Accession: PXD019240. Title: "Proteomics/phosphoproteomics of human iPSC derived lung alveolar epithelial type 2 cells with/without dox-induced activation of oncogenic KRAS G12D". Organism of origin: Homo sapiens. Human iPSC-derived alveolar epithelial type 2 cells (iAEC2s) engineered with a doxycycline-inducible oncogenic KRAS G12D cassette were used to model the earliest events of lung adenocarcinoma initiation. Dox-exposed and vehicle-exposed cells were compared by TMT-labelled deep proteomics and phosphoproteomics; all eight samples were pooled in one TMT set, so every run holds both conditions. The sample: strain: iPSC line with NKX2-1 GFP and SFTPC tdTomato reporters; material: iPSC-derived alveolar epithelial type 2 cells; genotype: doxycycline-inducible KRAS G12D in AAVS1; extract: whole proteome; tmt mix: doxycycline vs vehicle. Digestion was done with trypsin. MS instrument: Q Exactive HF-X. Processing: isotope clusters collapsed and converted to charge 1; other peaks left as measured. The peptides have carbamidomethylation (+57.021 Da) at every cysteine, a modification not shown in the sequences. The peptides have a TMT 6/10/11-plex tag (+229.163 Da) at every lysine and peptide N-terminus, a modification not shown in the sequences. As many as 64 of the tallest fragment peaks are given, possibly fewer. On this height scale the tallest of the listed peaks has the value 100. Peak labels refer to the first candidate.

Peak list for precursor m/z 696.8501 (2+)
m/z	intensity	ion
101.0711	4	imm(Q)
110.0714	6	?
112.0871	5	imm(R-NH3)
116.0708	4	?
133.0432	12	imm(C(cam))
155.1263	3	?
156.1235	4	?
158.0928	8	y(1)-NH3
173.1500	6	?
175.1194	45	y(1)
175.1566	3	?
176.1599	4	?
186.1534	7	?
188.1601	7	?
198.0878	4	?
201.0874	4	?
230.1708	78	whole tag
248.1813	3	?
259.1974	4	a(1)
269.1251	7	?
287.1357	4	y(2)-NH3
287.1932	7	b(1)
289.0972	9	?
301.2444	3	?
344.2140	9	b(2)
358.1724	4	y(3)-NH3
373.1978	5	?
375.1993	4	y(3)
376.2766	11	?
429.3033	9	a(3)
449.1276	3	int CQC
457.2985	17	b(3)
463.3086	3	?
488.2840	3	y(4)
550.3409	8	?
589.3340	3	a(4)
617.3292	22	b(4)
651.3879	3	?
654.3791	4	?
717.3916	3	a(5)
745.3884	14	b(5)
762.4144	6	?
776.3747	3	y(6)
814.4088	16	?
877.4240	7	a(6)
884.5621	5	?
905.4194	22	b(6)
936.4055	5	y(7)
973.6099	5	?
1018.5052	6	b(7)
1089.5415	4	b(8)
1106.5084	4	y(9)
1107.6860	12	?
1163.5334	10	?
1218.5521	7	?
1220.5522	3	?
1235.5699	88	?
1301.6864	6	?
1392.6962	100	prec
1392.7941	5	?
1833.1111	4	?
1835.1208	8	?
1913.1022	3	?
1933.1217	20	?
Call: GGICQCLAER
Reliability: 99%
PTMs: only the fixed ones; Elemental formula: C53[13C]4H98N17[15N]O18S2; Calculated mass: 1391.6852 Da; Error: +0.3 ppm; Cleavages seen: 9 of 9; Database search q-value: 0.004; Protein match: Pulmonary surfactant-associated protein B (SFTPB, P07988); Location: 243-252; Species: Homo sapiens; Measured neutral mass: 1391.686 Da; Order not shown by the fragments: none